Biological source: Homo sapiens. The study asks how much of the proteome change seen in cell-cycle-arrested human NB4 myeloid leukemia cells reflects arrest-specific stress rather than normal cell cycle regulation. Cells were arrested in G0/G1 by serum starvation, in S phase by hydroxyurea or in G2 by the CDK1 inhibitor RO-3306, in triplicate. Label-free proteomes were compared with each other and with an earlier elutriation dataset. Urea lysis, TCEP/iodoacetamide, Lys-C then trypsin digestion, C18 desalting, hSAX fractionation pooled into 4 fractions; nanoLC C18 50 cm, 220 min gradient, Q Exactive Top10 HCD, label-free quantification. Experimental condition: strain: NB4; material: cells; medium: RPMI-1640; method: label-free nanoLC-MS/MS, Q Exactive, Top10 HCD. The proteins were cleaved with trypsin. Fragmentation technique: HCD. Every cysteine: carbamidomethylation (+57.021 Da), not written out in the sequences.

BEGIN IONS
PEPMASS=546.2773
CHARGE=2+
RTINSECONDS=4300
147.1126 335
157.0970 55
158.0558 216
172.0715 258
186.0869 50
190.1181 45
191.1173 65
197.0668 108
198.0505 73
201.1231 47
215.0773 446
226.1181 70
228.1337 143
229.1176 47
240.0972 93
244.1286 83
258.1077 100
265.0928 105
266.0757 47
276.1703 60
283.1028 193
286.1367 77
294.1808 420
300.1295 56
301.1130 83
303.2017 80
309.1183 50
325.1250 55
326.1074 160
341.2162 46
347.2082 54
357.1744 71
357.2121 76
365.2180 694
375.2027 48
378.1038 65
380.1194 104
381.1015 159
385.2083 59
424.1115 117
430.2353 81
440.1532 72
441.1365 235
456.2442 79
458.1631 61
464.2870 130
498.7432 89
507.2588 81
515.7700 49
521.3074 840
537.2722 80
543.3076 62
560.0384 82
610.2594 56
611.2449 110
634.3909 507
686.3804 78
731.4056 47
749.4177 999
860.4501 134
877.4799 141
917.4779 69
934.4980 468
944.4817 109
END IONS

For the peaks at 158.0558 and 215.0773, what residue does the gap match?
That is a gap of 57.0215, so it matches glycine (G) (residue mass 57.0215).

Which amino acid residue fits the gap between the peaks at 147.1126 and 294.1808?
Between the peaks lies a gap of 147.0682, matching phenylalanine (F), for which the residue mass is 147.0684.

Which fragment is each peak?
749.4177 -> y7, 521.3074 -> y5, 365.2180 -> y3, 634.3909 -> y6, 934.4980 -> y9, 215.0773 -> b2, 294.1808 -> y2, 147.1126 -> y1, 441.1365 -> b4-NH3, 158.0558 -> b1, 326.1074 -> b3-NH3, 228.1337 -> internal GVA, 877.4799 -> y8, 860.4501 -> y8-NH3, 464.2870 -> y4, 611.2449 -> b6-NH3, 197.0668 -> b2-H2O, 301.1130 -> internal GQD, 430.2353 -> y8-H2O++, 537.2722 -> precursor-H2O++, 198.0505 -> b2-NH3, 440.1532 -> b4-H2O, 357.1744 -> internal QDL, 917.4779 -> y9-NH3, 458.1631 -> b4, 276.1703 -> y2-H2O, 385.2083 -> internal DLGV, 610.2594 -> b6-H2O, 325.1250 -> b3-H2O, 157.0970 -> internal GV, 347.2082 -> y3-H2O, 186.0869 -> internal GQ, 375.2027 -> internal GVAF, 229.1176 -> internal DL, 201.1231 -> internal DL-CO, 731.4056 -> y7-H2O, 341.2162 -> internal LGVA

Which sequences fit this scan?
(+43.01)-NGQDLGVAFK
P(correct): 99%

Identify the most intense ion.
The signal at m/z 749.4177 corresponds to y7, namely the last 7 residues (DLGVAFK), charge 1+.

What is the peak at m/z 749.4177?
Peak at m/z 749.4177, assigned y7: the last 7 residues (DLGVAFK), charge 1+.

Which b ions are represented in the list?
b1, b2 and b4.

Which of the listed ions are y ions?
y1, y2, y3, y4, y5, y6, y7, y8 and y9.